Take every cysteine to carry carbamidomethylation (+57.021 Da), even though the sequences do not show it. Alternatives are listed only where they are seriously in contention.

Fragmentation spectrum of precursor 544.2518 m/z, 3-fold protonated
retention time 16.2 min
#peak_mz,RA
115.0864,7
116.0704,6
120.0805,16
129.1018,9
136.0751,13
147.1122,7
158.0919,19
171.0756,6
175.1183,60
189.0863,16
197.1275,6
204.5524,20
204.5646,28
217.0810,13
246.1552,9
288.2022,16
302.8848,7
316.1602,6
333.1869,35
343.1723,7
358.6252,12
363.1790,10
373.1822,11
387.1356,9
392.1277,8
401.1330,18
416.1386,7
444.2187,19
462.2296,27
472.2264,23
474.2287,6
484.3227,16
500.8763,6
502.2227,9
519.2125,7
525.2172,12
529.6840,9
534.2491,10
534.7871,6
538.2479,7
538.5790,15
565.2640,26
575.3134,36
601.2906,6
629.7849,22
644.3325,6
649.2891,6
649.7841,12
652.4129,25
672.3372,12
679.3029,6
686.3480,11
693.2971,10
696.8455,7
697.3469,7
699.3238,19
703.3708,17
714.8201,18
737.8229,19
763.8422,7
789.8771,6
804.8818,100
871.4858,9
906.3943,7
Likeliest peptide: SEREFQEQLESAR + a sodium ion in place of a proton (+21.982 Da) (site open) 0.90
Protein match: Methylcrotonoyl-CoA carboxylase subunit alpha, mitochondrial (Mccc1, Q99MR8)
Protein positions: 216-228
Species: Mus musculus
Measured neutral mass: 1629.734 Da
Assignments: immonium F at 120.0805, y1-17 at 158.0919, y1 at 175.1183, a2 at 189.0863, b2 at 217.0810, y2 at 246.1552, y3-17 at 316.1602, y3 at 333.1869, b3 at 373.1822, y4-18 at 444.2187, y4 at 462.2296, y11^3 at 472.2264, a4 at 474.2287, b4 at 502.2227, parent-18^3 at 538.2479, parent-17^3 at 538.5790, y9^2 at 565.2640, y5 at 575.3134, y10^2 at 629.7849, b5 at 649.2891, b10^2 at 649.7841, y6-17 at 686.3480, b11^2 at 693.2971, y11-17^2 at 699.3238, y6 at 703.3708, y12-17^2 at 763.8422

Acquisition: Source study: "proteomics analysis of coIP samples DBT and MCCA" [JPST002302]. The analysed material came from Mus musculus. Sample conditions: genotype: wild type; treatment: anti-MCCA antibody pull-down. The peptides result from digestion with trypsin. Instrument and fragmentation method: Q Exactive, HCD.